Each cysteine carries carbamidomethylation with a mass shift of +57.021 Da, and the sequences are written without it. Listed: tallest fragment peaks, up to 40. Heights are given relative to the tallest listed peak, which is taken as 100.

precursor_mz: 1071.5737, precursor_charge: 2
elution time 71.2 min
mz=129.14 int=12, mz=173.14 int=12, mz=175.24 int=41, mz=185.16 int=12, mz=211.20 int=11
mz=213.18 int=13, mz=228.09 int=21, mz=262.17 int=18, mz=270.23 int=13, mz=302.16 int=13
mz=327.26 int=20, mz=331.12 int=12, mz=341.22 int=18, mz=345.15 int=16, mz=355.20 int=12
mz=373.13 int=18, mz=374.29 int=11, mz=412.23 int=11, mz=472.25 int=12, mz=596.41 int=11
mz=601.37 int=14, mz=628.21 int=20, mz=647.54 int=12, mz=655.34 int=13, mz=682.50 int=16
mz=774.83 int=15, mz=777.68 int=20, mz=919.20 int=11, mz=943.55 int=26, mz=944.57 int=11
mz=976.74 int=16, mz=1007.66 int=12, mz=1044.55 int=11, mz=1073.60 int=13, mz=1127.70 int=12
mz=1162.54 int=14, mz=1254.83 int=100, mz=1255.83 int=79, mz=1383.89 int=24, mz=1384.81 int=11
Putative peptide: IGSTVSDVEPLTGGTQNIVVR
Certainty: strong, 90%
Competing matches: -
Elemental formula: C91H156N26O33
Calculated mass: 2141.1328 Da
Matched intensity: 45%
Cleavages seen: 5 of 20
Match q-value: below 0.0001
Measured neutral mass: 2141.133 Da
Residues the ladder does not order: I1-V8, P10-L11, G13-V20
Peak annotations:
mz,ion
175.24,y1
341.22,b4-H2O
628.21,y12²⁺
943.55,y9
944.57,y9 isotope
1044.55,y10
1254.83,y12
1255.83,y12 isotope
1383.89,y13
1384.81,y13 isotope

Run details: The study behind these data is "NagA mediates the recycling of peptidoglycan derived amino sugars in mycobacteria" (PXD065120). Sample organism: Mycolicibacterium smegmatis. The sample: material: whole cells; medium: Middlebrook 7H9; time: mid-exponential phase (OD600 0.8); genotype: wild type. enzyme=trypsin. Tandem mass spectra were obtained on Orbitrap Fusion. Fragment masses are of low resolution, good to about 0.5 m/z.